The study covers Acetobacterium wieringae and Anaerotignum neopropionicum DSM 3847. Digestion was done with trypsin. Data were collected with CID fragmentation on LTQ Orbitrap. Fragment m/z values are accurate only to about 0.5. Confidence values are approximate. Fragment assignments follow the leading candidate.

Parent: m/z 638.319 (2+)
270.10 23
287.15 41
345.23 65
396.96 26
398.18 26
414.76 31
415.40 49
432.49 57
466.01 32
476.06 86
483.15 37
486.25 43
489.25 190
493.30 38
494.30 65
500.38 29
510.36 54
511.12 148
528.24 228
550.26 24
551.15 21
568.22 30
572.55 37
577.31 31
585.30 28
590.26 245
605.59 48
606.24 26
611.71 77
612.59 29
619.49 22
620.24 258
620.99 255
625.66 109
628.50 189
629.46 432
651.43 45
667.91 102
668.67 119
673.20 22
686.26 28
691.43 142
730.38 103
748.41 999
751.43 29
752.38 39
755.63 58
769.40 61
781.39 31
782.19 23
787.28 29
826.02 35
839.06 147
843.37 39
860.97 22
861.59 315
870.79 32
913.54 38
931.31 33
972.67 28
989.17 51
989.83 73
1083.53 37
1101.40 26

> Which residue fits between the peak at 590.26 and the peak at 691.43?
Difference 101.17, in line with threonine (T) (residue mass 101.05).

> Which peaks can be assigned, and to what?
345.23	y3+
489.25	y5+
590.26	y6+
691.43	y7+
748.41	y8+
861.59	y9+
287.15	b3+
528.24	b5+
585.30	b6+
686.26	b7+
787.28	b8+
730.38	y8-H2O+
270.10	b3-NH3+
398.18	b4-NH3+
510.36	b5-H2O+
511.12	b5-NH3+
568.22	b6-NH3+
769.40	b8-H2O+
1083.53	b12-H2O+
629.46	parent-H2O++

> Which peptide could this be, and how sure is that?
NGDQLGTTGSGLR, very strong, 99%

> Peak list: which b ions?
b3, b5, b6, b7 and b8.

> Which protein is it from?
Ig domain-containing protein (FXB42_10675, A0A5D0WKE1, Acetobacterium wieringae), residues 158 to 170.

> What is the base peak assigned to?
The ion y8+ gives the peak at m/z 748.41; it corresponds to the last 8 residues (GTTGSGLR), charge 1+.

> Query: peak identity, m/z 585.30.
At m/z 585.30: b6+, corresponding to the first 6 residues (NGDQLG), charge 1+.